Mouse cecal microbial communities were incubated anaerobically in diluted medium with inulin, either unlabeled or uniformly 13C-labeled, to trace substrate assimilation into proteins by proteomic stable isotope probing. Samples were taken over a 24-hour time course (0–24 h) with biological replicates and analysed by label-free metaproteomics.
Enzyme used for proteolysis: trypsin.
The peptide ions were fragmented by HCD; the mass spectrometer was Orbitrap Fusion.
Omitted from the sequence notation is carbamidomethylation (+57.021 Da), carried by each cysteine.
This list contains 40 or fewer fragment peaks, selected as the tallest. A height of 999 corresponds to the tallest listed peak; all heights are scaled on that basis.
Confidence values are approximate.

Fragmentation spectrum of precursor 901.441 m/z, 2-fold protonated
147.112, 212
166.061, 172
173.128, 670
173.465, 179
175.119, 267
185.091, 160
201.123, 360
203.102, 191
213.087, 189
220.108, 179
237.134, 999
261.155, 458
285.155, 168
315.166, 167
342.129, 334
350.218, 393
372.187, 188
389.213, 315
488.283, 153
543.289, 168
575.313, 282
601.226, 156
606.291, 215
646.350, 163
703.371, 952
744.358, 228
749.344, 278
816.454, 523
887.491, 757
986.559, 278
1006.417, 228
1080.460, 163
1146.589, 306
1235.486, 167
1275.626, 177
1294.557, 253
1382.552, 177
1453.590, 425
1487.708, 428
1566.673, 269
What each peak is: 147.112 y(1) +K, 261.155 y(3) +GG, 389.213 y(4) +Q, 488.283 y(5) +V, 575.313 y(6) +S, 646.350 y(7) +A, 703.371 y(8) +G, 816.454 y(9) +L, 887.491 y(10) +A, 986.559 y(11) +V, 1146.589 y(12) +C, 1275.626 y(13) +E, 1487.708 y(15) +PD, 744.358 y(15)++, 201.123 b(2) +SL, 315.166 b(3) +N, 372.187 y(4)-NH3, 173.128 a(2), 185.091 PD-CO internal, 213.087 PD internal, 285.155 VQG internal, 342.129 PDE internal, 601.226 PDECV internal
Top candidate: SLNPDECVALGASVQGGK 99%
Modified residues: only the fixed ones
Formula: C74H124N22O28S
Calculated monoisotopic mass: 1800.8676 Da
Bond coverage: 14 of 17
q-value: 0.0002
Order not fixed by the main ion series: S1-L2, P4-D5